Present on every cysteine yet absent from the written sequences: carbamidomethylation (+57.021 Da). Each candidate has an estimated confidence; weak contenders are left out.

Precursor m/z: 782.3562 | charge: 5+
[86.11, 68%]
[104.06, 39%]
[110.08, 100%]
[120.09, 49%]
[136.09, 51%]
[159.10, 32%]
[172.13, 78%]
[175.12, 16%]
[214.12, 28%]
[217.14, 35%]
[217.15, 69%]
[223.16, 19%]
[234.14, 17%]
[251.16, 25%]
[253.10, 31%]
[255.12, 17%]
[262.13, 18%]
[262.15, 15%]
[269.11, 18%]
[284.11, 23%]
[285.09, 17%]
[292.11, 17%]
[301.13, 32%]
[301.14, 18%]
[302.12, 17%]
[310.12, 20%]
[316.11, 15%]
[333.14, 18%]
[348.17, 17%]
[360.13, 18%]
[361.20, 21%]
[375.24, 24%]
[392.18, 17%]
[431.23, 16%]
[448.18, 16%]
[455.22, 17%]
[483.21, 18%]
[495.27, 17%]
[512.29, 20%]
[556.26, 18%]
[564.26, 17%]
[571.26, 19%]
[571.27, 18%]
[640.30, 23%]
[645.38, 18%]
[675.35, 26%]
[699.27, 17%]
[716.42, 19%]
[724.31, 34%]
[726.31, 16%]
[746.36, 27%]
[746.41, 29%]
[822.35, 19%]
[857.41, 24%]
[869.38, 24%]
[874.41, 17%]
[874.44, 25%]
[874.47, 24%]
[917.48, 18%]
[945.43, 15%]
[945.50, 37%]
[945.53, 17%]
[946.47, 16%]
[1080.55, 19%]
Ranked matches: {"MIDSMIHDGLWDAFNDYHMGITADNVAQAYHISR": "possible"}
Ion assignments:
217.14	a2
262.15	y2
375.24	y3
495.27	y4-NH3
512.29	y4
675.35	y5
746.41	y6
857.41	y7-NH3
874.44	y7
945.50	y8

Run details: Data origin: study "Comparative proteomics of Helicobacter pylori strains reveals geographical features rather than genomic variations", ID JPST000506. The sample: organism: Helicobacter pylori. Cleavage enzyme: trypsin.